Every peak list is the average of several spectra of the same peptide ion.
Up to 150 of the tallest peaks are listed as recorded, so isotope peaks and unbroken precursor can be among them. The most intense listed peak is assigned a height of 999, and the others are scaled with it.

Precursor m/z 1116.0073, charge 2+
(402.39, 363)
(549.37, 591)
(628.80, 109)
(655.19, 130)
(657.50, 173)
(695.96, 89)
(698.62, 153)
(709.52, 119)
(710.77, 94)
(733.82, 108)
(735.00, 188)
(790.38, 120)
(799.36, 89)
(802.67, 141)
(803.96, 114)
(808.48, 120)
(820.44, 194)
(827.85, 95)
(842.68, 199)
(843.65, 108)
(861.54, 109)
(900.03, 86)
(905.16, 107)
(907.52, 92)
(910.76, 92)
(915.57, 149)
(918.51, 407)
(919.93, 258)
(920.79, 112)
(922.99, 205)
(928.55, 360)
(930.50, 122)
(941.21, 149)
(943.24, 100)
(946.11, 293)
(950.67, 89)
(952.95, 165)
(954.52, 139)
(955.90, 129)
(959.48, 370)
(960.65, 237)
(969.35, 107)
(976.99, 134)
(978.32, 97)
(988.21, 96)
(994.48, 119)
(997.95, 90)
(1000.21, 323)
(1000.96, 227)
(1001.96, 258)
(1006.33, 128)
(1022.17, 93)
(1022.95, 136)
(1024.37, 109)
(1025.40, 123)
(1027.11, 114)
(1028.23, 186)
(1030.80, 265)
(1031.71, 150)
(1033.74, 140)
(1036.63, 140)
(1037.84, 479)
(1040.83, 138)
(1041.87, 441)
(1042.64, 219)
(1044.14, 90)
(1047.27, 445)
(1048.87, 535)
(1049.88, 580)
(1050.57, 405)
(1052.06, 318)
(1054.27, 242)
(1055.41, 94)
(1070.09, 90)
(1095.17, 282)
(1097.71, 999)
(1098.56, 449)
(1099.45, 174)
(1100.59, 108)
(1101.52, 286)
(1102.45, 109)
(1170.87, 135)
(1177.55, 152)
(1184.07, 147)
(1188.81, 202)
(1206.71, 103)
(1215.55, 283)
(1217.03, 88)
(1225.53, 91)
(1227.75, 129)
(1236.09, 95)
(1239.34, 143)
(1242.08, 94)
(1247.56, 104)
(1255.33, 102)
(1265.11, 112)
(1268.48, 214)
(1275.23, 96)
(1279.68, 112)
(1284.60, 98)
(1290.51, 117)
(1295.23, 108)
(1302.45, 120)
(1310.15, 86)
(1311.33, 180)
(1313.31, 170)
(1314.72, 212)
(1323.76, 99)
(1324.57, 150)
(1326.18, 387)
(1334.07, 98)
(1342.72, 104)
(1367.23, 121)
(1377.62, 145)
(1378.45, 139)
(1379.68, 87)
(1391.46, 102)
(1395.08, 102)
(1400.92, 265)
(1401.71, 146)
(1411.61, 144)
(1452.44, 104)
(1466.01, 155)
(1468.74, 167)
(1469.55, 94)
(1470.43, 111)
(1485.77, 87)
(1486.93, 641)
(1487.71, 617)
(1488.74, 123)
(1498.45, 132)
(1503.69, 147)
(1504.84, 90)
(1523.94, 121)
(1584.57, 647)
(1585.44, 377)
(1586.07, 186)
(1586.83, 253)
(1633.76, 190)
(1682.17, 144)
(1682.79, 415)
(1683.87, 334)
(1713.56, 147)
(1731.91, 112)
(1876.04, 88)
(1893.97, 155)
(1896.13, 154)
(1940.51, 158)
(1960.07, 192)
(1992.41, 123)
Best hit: (me2)-LFLFPSSPIS(ph)GGFGSEGST(ph)K(me2) - low or (me2)-LFLFPSSPIS(ph)GGFGSEGS(ph)TK(me2) - very low or (me2)-LFLFPSSPISGGFGS(ph)EGST(ph)K(me2) - very low or (me2)-LFLFPSSPISGGFGS(ph)EGS(ph)TK(me2) - very low
Peak labels (top candidate): 1584.57 = y16-H3PO4, 549.37 = b4, 1682.79 = y16, 1585.44 = y16-H3PO4 isotope, 402.39 = b3 or y4-H3PO4, 1683.87 = y16 isotope, 1030.80 = b9, 1314.72 = y12, 820.44 = b7, 1633.76 = b16-H3PO4, 1031.71 = b9 isotope, 915.57 = y17 2+, 1411.61 = y13, 1498.45 = y14, 1731.91 = b16 or y17-H3PO4, 1876.04 = b18

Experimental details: Organism(s): Arabidopsis thaliana. Peptides were fragmented with CID. MS2 resolution: low (0.5 m/z tolerance).